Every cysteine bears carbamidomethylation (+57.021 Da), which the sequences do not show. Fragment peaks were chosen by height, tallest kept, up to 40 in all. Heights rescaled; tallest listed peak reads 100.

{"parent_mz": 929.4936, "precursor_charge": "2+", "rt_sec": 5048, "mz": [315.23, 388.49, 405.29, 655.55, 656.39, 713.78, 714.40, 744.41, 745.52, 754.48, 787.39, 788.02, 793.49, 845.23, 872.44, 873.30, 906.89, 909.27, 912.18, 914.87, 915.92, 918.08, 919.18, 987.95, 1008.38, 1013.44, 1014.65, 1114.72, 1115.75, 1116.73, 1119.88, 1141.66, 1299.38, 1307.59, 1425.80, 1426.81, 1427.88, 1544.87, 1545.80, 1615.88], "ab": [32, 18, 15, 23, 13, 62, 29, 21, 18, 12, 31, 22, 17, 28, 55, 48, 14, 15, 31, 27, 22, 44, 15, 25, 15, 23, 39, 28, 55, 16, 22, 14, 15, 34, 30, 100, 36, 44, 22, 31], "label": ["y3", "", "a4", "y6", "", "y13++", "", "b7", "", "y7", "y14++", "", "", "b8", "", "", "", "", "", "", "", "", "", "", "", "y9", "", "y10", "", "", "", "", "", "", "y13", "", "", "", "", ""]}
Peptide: GLDFPDVTCVVNLIAPK
Confidence: very likely
Close rivals: none close
Molecular formula: C84H136N20O25S
Error: +1.1 ppm
Cleavages seen: 7 of 16
Precursor neutral mass: 1856.973 Da
Order taken from the database: G1-D3, P5-V7, C9-V10, N12-I14, A15-K17

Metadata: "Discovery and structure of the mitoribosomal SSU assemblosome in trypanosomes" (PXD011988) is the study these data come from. Origin (species): Trypanosoma brucei brucei TREU927. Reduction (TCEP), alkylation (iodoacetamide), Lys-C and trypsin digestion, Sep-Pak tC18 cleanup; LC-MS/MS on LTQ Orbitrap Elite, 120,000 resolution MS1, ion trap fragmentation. Sample details: strain: TREU927; material: affinity-purified mitoribosomal small subunit assembly intermediate. Digestion protease: trypsin. MS instrument: LTQ Orbitrap Elite. Fragments were measured at unit resolution, so match them within 0.5 m/z.